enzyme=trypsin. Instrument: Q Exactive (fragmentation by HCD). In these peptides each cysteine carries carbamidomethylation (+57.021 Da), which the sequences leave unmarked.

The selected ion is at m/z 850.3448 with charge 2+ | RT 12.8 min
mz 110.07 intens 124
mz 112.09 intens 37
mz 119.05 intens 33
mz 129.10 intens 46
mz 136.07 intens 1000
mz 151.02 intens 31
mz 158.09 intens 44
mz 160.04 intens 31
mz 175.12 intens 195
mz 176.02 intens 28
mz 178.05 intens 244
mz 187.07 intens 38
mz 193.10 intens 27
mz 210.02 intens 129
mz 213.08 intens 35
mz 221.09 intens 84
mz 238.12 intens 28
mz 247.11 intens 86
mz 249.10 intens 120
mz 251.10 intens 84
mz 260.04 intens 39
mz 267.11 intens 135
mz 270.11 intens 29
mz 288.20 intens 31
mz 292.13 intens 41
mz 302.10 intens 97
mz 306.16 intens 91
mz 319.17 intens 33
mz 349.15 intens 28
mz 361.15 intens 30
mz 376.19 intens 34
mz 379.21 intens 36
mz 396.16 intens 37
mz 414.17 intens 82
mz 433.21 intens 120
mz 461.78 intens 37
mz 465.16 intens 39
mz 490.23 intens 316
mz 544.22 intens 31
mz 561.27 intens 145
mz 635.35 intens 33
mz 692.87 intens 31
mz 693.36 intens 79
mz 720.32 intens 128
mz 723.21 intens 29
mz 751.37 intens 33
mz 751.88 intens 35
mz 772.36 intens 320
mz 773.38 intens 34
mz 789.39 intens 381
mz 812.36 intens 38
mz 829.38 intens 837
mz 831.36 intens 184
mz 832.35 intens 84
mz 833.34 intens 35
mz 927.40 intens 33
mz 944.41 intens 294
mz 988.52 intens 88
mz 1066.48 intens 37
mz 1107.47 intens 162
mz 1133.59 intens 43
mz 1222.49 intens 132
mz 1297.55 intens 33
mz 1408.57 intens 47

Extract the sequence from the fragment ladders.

Precursor m/z 850.3448, charge 2+, neutral mass 1698.675 Da.

y ladder (C-terminus first), start = water + proton (19.018):
y1 175.12: +156.10 = R
y3 319.17: +144.05 = a gap, perhaps G + S
y4 376.19: +57.02 = G
y5 433.21: +57.02 = G
y6 490.23: +57.02 = G
y7 561.27: +71.04 = A
y9 772.36: +211.09 = a gap, perhaps N + P
y10 829.38: +57.02 = G
y11 944.41: +115.03 = D
y12 1107.47: +163.06 = Y
y13 1222.49: +115.02 = D
y? 1408.57: +186.08 = a gap, perhaps W, or A + D, or E + G
Spacing between the final y ion and MH+: 291.11 = a gap, perhaps Q + Y

In the b series, reading runs from the N-terminus and begins at a proton (1.007):
b? 292.13: +291.12 = a gap, perhaps Q + Y
b? 349.15: +57.02 = G

Across the two ladders, b 349.15 to the complement of y 1222.49: 129.05 = E

These singly charged ions give only part of the sequence: [gap 291.12]GEDYDG[gap 211.09]AGGG[gap 144.05]R.

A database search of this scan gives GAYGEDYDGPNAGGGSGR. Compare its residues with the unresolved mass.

GAY weighs 291.122, for the gap of 291.12.
PN weighs 211.096, for the gap of 211.09.
SG weighs 144.053, for the gap of 144.05.
Whole peptide: calculated 1698.687 Da, measured 1698.675.

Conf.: 99%
Ions assigned: 175.12 y1 | 319.17 y3 | 376.19 y4 | 433.21 y5 | 490.23 y6 | 561.27 y7 | 772.36 y9 | 829.38 y10 | 944.41 y11 | 1107.47 y12 | 1222.49 y13 | 1408.57 y15 | 292.13 b3 | 349.15 b4 | 158.09 y1-NH3 | 812.36 y10-NH3 | 187.07 internal-GE | 221.09 internal-YG | 270.11 internal-DGP | 302.10 internal-GED | 465.16 internal-YGED | 112.09 imm. R-NH3 | 136.07 imm. Y